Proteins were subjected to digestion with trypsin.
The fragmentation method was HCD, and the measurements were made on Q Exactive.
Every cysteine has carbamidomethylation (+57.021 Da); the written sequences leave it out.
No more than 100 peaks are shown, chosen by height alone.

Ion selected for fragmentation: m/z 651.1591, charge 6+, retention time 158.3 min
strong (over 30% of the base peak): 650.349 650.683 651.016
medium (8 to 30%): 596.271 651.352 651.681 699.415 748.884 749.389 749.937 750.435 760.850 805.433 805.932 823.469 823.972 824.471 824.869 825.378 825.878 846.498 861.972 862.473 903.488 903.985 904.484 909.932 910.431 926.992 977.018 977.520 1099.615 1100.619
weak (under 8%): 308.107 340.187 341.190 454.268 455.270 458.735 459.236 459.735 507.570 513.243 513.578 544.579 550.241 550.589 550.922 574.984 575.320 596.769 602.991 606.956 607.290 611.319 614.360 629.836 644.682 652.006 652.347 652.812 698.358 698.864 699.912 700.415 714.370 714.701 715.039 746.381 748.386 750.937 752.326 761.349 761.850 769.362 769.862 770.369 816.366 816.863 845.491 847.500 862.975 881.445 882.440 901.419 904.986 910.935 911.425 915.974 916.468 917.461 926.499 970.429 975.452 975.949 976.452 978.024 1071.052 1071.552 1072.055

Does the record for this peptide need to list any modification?
No modifications to list.

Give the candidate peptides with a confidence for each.
KEGSSHNWQHITDQIGMFCFTGLKPEQVERLTK (confidence 0.99)

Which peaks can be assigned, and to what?
  308.11 internal FC
  507.57 b13+++
  596.27 b10++
  596.77 b10++ iso1
  606.96 b16+++
  607.29 b16+++ iso1
  614.36 y10++
  652.81 b11++
  699.42 y12++
  699.91 y12++ iso1
  700.42 y12++ iso2
  714.37 y18+++
  714.70 y18+++ iso1
  715.04 y18+++ iso2
  749.94 y13++
  750.44 y13++ iso1
  750.94 y13++ iso2
  760.85 b13++
  761.35 b13++ iso1
  761.85 b13++ iso2
  816.37 b14-NH3++
  816.86 b14-NH3++ iso1
  823.47 y14++
  823.97 y14++ iso1
  824.47 y14++ iso2
  824.87 b14++
  825.38 b14++ iso1
  825.88 b14++ iso2
  901.42 b16-NH3++
  903.49 y15++
  903.99 y15++ iso1
  904.48 y15++ iso2
  904.99 y15++ iso3
  909.93 b16++
  910.43 b16++ iso1
  910.94 b16++ iso2
  975.45 b17++
  975.95 b17++ iso1
  976.45 b17++ iso2
  977.02 y16++
  977.52 y16++ iso1
  978.02 y16++ iso2
  1071.05 y18++
  1071.55 y18++ iso1
  1072.06 y18++ iso2
  1099.62 y9
  1100.62 y9 iso1